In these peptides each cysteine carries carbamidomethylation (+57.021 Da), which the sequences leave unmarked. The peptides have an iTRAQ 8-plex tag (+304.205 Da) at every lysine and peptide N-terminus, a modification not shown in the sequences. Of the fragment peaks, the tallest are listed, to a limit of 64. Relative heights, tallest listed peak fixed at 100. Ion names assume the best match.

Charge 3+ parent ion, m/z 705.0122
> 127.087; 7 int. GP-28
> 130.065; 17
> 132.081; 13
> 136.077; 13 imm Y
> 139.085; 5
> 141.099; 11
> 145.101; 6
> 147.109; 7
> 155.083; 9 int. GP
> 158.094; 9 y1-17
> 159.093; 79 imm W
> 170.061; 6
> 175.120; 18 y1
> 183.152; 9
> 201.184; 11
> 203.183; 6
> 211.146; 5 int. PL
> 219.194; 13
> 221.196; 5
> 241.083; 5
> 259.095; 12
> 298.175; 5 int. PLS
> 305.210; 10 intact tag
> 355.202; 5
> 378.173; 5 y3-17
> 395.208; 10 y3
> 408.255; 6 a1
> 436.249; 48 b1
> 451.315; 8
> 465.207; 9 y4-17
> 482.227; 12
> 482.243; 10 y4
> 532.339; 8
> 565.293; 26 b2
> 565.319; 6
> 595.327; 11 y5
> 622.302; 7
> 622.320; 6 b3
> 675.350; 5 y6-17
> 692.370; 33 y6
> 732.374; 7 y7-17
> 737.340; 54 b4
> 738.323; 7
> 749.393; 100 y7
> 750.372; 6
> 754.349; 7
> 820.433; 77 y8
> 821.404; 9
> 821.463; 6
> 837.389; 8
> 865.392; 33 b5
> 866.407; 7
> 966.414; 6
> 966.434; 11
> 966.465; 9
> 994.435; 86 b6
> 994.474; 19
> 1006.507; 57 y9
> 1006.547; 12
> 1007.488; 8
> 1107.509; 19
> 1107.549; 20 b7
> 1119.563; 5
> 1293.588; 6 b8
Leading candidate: MEGDQEIWAGPLSGYR [0.99]
Molecular formula: C86[13C]7H141N24[15N]O29S; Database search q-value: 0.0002; Neutral mass: 2112.015 Da; Residues whose order the peaks leave open: G14-Y15

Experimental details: The sample was prepared from Arachis hypogaea. The sample: run type: fraction series; material: shell; extract: high-pH reversed-phase peptide fraction; itraq channels: mixed treatment conditions. Enzyme used for proteolysis: trypsin. The instrument used was TripleTOF 5600.